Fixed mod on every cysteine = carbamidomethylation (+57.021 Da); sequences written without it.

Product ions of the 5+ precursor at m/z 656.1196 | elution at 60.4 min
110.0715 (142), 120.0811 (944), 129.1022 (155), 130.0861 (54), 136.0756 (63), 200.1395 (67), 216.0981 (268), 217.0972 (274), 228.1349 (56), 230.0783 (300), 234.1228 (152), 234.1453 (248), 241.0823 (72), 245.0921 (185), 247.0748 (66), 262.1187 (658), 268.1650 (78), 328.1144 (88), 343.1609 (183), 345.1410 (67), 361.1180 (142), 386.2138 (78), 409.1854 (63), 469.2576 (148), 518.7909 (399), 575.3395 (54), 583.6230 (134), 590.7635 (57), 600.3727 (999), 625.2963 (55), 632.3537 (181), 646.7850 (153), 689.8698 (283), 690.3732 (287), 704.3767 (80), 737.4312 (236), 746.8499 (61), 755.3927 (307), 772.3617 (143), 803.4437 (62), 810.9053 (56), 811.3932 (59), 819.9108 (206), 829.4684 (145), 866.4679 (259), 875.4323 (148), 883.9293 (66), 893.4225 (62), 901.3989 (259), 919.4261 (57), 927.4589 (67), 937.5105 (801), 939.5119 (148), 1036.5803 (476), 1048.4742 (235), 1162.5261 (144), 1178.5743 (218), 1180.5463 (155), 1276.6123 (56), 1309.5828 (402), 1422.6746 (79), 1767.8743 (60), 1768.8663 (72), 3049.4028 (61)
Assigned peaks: y2 at 234.1453, y6 at 600.3727, y7 at 737.4312, y8 at 866.4679, y9 at 937.5105, y9^2 at 469.2576, y10 at 1036.5803, y10^2 at 518.7909, y11^2 at 575.3395, y12^2 at 632.3537, y13^2 at 689.8698, y14^2 at 755.3927, y15^2 at 819.9108, y16^2 at 883.9293, y17^2 at 927.4589, b2 at 262.1187, b3 at 409.1854, b10 at 1180.5463, b11 at 1309.5828, b12 at 1422.6746, y1-H2O at 129.1022, y1-NH3 at 130.0861, y15-H2O^2 at 810.9053, y15-NH3^2 at 811.3932, y16-NH3^2 at 875.4323, b2-NH3 at 245.0921, b10-H2O at 1162.5261, b11-NH3^2 at 646.7850, b13-NH3^2 at 746.8499, a2 at 234.1228, NL-CO internal at 200.1395, SQ internal at 216.0981, NL internal at 228.1349, DN internal at 230.0783, MD internal at 247.0748, PGL internal at 268.1650, DNL internal at 343.1609, SQE internal at 345.1410, MDN internal at 361.1180, immonium H at 110.0715, immonium F at 120.0811, immonium Y at 136.0756, y13^2 isotope at 690.3732
Candidate sequences:
1. FNFGAYHTLEEISQEMDNLVAEHPGLVSK selected as M+1 (confidence 90%)
Chemical formula: C146H219N37O47S | From protein: Carboxypeptidase A2 (CPA2, P48052) | Position in protein: 118-146 | Organism: Homo sapiens

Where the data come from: In terms of species, the sample is from Homo sapiens. Fragmentation | HCD.